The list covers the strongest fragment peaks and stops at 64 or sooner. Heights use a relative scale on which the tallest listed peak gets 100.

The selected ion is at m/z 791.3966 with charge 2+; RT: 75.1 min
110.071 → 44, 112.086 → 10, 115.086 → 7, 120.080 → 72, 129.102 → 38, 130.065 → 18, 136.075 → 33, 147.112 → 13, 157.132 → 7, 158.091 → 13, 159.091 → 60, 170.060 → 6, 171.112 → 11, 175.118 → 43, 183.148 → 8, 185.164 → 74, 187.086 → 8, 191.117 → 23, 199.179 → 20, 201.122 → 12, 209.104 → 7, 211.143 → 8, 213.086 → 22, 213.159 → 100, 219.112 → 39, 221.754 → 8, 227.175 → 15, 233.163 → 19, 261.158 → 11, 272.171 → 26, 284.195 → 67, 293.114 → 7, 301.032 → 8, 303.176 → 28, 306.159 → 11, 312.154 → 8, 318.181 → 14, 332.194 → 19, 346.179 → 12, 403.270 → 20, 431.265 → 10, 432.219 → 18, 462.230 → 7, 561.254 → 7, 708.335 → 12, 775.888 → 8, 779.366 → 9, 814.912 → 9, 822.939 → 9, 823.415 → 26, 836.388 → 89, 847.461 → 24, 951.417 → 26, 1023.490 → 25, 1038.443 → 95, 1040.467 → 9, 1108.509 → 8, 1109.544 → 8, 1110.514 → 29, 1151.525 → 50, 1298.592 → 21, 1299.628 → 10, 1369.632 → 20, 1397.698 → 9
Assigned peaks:
175.12 y1
303.18 y2
432.22 y3
561.25 y4
708.34 y5
779.37 y6
836.39 y7
951.42 y8
1038.44 y9
1151.53 y10
1298.59 y11
1369.63 y12
213.16 b2
284.20 b3
431.27 b4
158.09 y1-NH3
185.16 a2
403.27 a4
171.11 VA internal
191.12 AF-CO internal
201.12 LS internal
219.11 AF internal
233.16 FL-CO internal
261.16 FL internal
318.18 VAF internal
332.19 AFL internal
112.09 R-NH3 immonium
120.08 F immonium
Sequence: LVAFLSDGAFEEQR
Certainty: very high
Modifications: none | Chemical formula: C71H108N18O23 | Calculated monoisotopic mass: 1580.7835 Da | Intensity explained: 62% | Cleavages seen: 12 of 13 | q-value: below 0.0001 | Protein match: D-xylulose 5-phosphate/D-fructose 6-phosphate phosphoketolase (NITMOv2_3892, A0A0K2GHE8) | Residues: 224-237 | Protein's organism: Nitrospira moscoviensis | Residues whose order the peaks leave open: L1-V2

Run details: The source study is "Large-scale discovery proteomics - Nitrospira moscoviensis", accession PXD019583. Taxon: Nitrospira moscoviensis. Conditions of this sample: run type: fraction series; strain: M-1; genome: NZ_CP011801.1; material: cells; medium: NOB mineral salts medium with nitrite; setting: membrane bioreactor, steady state; extract: soluble protein fraction, high pH reversed-phase fractionated; fraction: high pH fraction 6. Proteins were subjected to digestion with trypsin. These spectra were measured on Q Exactive.